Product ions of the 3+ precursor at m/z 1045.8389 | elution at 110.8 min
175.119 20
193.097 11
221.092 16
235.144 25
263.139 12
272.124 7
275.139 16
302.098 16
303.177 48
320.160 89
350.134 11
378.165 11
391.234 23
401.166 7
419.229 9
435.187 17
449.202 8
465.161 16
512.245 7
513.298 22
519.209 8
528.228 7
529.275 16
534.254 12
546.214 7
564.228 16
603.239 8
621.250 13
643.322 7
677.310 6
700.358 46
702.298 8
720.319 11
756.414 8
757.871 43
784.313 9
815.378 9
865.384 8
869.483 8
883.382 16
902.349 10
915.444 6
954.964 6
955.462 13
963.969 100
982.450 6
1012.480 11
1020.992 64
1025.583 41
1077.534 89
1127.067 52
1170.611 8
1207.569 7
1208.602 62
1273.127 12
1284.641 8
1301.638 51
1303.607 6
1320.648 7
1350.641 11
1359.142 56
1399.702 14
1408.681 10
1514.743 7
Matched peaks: 175.12 y(1)+ | 303.18 y(2)+ | 529.28 y(4)+ | 1025.58 y(8)+ | 513.30 y(8)++ | 1399.70 y(11)+ | 700.36 y(11)++ | 1514.74 y(12)+ | 757.87 y(12)++ | 815.38 y(13)++ | 915.44 y(15)++ | 963.97 y(16)++ | 1020.99 y(17)++ | 1077.53 y(18)++ | 1127.07 y(19)++ | 1208.60 y(20)++ | 1273.13 y(21)++ | 1301.64 y(22)++ | 1359.14 y(23)++ | 1408.68 y(24)++ | 320.16 b(3)+ | 419.23 b(4)+ | 534.25 b(5)+ | 720.32 b(7)+ | 883.38 b(8)+ | 982.45 b(9)+ | 512.25 y(4)-NH3+ | 954.96 y(16)-H2O++ | 955.46 y(16)-NH3++ | 1012.48 y(17)-NH3++ | 1350.64 y(23)-NH3++ | 391.23 a(4)+ | 193.10 internal GY-CO | 221.09 internal GY | 235.14 internal YV-CO | 263.14 internal YV | 272.12 internal VDG | 302.10 internal DGE | 350.13 internal GEY | 378.17 internal YVD | 401.17 internal VDGE | 435.19 internal GYVD | 449.20 internal GEYV | 465.16 internal DGEY | 528.23 internal PTVDD
Proposed peptide: VGYVDGEYVLNPTVDDMQDLRLNPEQR
Match confidence: 99%
Calculated monoisotopic mass: 3134.4979 Da
Mass error: -1.0 ppm
Explained intensity: 87%
Backbone bonds with an ion: 17 of 26
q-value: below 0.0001
Measured neutral mass: 3134.495 Da
Stretches of unproven order: V1-Y3, T13-V14, M17-D19, L20-N23, P24-E25

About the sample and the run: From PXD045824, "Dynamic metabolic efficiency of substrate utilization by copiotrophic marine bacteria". The study covers Alteromonas macleodii and Ruegeria pomeroyi DSS-3. Two copiotrophic marine bacteria, Ruegeria pomeroyi DSS-3 and Alteromonas macleodii MIT1002, were grown in batch culture on glucose, acetate, or both at equal carbon equivalents. Growth, uptake, respiration and gene and protein expression were followed through the growth cycle to understand determinants of bacterial growth and carbon use efficiency. Proteomes of biological triplicates were measured by label-free LC-MS/MS. Enzymatic digestion was performed using trypsin. Instrument used: Orbitrap Fusion.